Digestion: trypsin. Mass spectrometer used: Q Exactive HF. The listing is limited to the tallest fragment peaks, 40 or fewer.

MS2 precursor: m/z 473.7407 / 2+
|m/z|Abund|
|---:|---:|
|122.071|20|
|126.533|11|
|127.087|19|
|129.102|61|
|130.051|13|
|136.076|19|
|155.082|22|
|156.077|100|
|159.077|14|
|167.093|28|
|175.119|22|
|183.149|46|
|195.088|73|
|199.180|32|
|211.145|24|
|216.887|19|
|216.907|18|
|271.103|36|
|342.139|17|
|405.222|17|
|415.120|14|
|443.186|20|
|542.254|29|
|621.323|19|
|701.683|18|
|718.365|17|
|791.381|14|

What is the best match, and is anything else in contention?
HGPIVTADH (prob. 99%)

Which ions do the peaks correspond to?
127.087 [GP-CO internal]; 155.082 [GP internal]; 156.077 [y(1)]; 167.093 [a(2)]; 183.149 [PI-CO internal]; 195.088 [b(2)]; 211.145 [PI internal]; 271.103 [y(2)]; 342.139 [y(3)]; 405.222 [b(4)]; 443.186 [y(4)]; 542.254 [y(5)]

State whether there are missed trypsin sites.
No, none.